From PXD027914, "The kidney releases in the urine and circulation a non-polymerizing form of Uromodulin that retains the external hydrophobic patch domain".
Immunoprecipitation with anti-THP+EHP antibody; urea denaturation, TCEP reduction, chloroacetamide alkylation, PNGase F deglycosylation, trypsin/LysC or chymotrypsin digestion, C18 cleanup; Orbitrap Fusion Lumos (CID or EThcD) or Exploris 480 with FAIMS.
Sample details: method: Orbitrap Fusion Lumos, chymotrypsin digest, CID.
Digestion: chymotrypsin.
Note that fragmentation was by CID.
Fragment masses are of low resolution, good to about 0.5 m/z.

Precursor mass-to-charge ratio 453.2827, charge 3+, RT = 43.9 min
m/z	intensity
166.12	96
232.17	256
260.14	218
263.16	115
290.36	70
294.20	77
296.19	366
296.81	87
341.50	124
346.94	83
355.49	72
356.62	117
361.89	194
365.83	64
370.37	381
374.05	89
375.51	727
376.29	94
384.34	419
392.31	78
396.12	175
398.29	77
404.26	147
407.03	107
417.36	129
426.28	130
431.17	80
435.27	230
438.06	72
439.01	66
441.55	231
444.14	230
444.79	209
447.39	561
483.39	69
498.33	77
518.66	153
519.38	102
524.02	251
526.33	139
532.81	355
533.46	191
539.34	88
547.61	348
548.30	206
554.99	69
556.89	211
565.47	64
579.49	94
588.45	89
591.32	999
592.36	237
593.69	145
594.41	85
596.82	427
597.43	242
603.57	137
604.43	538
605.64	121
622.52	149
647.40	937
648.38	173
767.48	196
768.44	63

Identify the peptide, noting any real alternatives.
QRIKAAVPSIKF [99%]

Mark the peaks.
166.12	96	y1
232.17	256	unassigned
260.14	218	unassigned
263.16	115	unassigned
290.36	70	unassigned
294.20	77	y2
296.19	366	y5^2+
296.81	87	unassigned
341.50	124	unassigned
346.94	83	unassigned
355.49	72	unassigned
356.62	117	unassigned
361.89	194	unassigned
365.83	64	unassigned
370.37	381	a3
374.05	89	unassigned
375.51	727	unassigned
376.29	94	unassigned
384.34	419	b7^2+
392.31	78	unassigned
396.12	175	unassigned
398.29	77	b3
404.26	147	unassigned
407.03	107	unassigned
417.36	129	unassigned
426.28	130	unassigned
431.17	80	unassigned
435.27	230	unassigned
438.06	72	unassigned
439.01	66	unassigned
441.55	231	unassigned
444.14	230	unassigned
444.79	209	unassigned
447.39	561	prec-18^3+
483.39	69	unassigned
498.33	77	a4
518.66	153	unassigned
519.38	102	unassigned
524.02	251	unassigned
526.33	139	b4
532.81	355	b10^2+
533.46	191	unassigned
539.34	88	unassigned
547.61	348	unassigned
548.30	206	unassigned
554.99	69	unassigned
556.89	211	unassigned
565.47	64	unassigned
579.49	94	unassigned
588.45	89	unassigned
591.32	999	y5
592.36	237	y5 iso1
593.69	145	unassigned
594.41	85	unassigned
596.82	427	b11^2+
597.43	242	b5
603.57	137	unassigned
604.43	538	unassigned
605.64	121	unassigned
622.52	149	unassigned
647.40	937	unassigned
648.38	173	unassigned
767.48	196	b7
768.44	63	b7 iso1